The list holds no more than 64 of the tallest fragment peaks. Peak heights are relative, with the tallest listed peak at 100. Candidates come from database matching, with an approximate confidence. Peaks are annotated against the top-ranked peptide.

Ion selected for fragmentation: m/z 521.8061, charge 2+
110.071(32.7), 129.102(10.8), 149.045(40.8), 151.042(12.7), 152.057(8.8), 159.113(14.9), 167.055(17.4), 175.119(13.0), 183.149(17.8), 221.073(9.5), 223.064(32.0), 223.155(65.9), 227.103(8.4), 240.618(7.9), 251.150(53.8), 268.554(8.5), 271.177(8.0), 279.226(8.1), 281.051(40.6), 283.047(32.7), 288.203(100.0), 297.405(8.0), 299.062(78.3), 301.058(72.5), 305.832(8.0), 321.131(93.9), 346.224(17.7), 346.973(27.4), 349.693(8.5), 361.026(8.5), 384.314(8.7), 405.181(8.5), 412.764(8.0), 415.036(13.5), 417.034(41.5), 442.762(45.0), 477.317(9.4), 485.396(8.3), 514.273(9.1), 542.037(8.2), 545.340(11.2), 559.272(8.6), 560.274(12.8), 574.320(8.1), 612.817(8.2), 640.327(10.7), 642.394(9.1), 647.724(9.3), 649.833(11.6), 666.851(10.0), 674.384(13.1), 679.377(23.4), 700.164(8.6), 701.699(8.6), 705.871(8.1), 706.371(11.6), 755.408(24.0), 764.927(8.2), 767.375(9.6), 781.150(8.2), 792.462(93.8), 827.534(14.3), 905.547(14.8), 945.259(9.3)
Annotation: 288.203 y2; 792.462 y6; 223.155 a2; 251.150 b2; 110.071 H immonium; 755.408 b6; 679.377 y5; 346.224 b3-H2O; 905.547 y7; 175.119 y1; 477.317 b4; 271.177 y2-NH3
Proposed sequence: HILIYDIR
Match probability: 99%
Competing matches: -
PTMs: none
Chemical formula: C49H79N13O12
Calculated monoisotopic mass: 1041.5971 Da
Cleavages seen: 6 of 7
Source protein: Uncharacterized protein (CHLRE_04g215750v5, A0A2K3DTR4)
Position in protein: 166-173
Measured neutral mass: 1041.598 Da

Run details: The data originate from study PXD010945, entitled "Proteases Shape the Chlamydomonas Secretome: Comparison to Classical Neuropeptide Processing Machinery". Sample organism: Chlamydomonas reinhardtii. Experimental condition: material: soluble secretome of mating gametes; extract: SDS-PAGE gel slice, tryptic digest. Digestion of the proteins employed trypsin. The instrument in this experiment was Orbitrap Fusion.